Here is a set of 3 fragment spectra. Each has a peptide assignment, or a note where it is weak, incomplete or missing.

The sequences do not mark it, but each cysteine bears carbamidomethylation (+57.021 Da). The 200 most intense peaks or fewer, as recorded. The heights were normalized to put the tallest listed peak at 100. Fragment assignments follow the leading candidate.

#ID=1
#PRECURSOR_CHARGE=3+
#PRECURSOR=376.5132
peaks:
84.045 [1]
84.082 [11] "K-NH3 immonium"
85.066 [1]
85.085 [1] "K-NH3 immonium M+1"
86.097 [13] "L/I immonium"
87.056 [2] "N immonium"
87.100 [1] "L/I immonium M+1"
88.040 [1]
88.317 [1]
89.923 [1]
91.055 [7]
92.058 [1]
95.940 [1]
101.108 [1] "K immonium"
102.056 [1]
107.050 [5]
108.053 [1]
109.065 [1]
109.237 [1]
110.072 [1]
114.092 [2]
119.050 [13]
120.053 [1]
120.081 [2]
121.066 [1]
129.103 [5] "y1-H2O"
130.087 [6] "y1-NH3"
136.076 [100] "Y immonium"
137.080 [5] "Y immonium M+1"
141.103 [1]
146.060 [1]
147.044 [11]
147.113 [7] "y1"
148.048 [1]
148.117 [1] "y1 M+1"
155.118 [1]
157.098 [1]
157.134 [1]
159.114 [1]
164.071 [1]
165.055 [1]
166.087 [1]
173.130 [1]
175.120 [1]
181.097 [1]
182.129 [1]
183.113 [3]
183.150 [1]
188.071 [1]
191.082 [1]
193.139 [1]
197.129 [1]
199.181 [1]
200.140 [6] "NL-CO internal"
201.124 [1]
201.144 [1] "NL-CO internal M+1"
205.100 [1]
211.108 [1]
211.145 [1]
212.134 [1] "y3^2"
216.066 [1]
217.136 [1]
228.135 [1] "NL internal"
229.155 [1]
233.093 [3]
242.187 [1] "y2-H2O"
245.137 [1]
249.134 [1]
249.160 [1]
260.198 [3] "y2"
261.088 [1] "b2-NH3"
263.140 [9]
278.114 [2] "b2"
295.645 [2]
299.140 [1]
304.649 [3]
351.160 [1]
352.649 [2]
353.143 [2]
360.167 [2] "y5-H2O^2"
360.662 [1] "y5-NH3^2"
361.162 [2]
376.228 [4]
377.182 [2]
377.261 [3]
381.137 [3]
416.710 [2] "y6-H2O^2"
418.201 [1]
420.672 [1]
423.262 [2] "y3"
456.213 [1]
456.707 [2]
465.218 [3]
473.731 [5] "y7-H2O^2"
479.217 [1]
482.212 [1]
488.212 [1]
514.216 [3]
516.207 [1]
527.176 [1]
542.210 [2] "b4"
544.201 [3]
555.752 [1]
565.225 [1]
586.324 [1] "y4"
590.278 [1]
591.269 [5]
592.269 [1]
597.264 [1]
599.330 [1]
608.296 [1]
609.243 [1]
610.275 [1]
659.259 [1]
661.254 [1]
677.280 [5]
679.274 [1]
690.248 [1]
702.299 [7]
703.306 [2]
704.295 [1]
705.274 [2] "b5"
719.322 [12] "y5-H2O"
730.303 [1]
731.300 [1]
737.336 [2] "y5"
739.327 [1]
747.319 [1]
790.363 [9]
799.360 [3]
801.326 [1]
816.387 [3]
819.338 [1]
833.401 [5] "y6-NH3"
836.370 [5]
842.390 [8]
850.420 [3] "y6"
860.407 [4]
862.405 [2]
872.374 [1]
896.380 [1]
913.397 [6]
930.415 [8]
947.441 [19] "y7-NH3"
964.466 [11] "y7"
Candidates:
1) YNLEYYLK, carrying a sodium ion in place of a proton (+21.982 Da) at an undetermined site - very likely
Neutral mass: 1126.518 Da

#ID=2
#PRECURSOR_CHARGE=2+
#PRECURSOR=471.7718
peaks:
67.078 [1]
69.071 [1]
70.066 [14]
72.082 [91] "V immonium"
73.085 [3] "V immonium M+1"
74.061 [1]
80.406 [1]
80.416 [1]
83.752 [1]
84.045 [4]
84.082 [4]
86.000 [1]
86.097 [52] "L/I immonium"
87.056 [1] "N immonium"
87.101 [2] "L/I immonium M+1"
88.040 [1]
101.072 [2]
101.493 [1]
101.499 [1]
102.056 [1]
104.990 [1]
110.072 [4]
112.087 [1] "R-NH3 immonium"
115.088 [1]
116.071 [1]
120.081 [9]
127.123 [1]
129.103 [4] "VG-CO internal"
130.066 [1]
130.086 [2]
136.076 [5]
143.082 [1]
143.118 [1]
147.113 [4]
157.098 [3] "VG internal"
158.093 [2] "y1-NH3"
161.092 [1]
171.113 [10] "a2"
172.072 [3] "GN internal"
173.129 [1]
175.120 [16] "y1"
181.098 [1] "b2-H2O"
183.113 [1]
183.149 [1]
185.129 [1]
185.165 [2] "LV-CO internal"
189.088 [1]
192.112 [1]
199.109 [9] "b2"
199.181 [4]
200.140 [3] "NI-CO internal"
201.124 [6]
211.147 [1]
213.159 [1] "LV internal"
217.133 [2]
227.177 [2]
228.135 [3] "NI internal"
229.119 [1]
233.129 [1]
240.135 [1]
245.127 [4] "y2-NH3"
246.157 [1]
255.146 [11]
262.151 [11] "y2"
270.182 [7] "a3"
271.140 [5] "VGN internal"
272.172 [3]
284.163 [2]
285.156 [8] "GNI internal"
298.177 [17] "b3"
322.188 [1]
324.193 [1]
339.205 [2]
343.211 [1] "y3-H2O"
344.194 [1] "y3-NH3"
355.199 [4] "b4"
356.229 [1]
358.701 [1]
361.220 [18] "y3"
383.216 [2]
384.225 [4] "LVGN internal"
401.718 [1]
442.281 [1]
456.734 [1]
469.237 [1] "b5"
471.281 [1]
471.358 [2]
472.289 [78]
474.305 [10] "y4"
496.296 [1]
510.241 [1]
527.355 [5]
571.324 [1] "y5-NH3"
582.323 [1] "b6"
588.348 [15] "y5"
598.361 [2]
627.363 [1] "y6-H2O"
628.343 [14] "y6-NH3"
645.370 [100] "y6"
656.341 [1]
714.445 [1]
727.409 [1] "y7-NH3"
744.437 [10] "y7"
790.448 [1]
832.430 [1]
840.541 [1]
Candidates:
1) (fo)-GLVGNIVSR - very likely
Mods: formylation on the N-terminus | Theoretical neutral mass: 941.5294 Da | Neutral mass: 941.529 Da

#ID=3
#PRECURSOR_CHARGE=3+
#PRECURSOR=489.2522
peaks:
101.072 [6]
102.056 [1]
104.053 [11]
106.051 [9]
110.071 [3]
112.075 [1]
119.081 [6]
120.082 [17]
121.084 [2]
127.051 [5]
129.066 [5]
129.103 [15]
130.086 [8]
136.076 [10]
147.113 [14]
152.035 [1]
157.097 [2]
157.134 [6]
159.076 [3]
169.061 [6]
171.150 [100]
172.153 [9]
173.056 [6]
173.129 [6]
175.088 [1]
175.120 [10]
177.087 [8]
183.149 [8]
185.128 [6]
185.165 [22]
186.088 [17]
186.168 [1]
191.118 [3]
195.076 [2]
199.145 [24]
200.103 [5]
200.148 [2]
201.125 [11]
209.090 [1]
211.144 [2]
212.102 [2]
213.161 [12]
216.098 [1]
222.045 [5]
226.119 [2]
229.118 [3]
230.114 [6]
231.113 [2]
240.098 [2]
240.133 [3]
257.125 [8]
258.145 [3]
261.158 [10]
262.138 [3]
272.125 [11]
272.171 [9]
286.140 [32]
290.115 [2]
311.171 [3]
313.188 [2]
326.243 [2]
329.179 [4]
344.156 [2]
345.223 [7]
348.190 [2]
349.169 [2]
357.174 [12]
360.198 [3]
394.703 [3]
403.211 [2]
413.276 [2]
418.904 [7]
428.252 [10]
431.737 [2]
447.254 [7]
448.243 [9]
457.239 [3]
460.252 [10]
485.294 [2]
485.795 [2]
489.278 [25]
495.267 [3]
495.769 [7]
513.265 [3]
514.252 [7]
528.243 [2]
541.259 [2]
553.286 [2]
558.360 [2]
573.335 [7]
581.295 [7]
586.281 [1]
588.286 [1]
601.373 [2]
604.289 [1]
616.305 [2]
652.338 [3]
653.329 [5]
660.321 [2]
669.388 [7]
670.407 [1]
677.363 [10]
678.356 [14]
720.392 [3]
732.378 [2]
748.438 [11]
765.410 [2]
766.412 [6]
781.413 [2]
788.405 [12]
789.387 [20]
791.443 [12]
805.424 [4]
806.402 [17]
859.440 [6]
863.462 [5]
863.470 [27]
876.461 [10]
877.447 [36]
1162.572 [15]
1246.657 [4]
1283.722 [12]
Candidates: no confident match
Neutral mass: 1464.735 Da

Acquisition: Organism: Sordaria macrospora. Proteolysis was carried out with trypsin. Analysis was carried out on Q Exactive HF. Fragment peaks have been charge-reduced to 1+ wherever their charge could be determined.